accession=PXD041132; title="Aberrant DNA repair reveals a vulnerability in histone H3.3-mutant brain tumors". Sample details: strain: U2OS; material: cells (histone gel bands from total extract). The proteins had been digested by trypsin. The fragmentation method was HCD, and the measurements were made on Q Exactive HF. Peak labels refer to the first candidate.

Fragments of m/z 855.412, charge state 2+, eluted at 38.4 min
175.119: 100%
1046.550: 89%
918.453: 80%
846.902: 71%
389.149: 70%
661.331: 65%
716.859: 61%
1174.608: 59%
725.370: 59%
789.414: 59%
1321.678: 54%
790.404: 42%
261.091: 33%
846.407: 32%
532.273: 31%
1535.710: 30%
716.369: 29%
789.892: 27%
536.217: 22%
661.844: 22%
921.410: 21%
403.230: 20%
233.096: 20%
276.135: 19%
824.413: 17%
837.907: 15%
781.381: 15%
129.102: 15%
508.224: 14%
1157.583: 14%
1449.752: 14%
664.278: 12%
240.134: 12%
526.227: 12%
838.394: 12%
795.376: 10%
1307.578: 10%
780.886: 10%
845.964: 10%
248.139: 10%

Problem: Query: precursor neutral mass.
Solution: Computed: 1708.809 Da. Method: (m/z − 1.00728) × 2.

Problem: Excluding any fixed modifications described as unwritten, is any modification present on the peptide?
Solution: No modification to report.

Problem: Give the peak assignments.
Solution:
y1 +R	175.119
y3 +LD	403.230
y4 +E	532.273
y6 +KE	789.414
y7 +E	918.453
y8 +K	1046.550
y9 +Q	1174.608
y10 +F	1321.678
y11++ +Q	725.370
y12++ +E	789.892
b2 +ME	261.091
b3 +Q	389.149
b4 +F	536.217
b5 +Q	664.278
b7 +KE	921.410
b12	1535.710
y9-NH3	1157.583
y11-H2O++	716.369
y11-NH3++	716.859
y12-H2O++	780.886
y12-NH3++	781.381
a2	233.096
a4	508.224
parent-H2O++	846.407
parent-NH3++	846.902
int. QF-CO	248.139
int. QF	276.135

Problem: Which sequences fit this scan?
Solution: MEQFQKEKEELDR
Match confidence: 99%
Alternatives: none found

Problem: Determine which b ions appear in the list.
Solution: b2, b3, b4, b5, b7 and b12.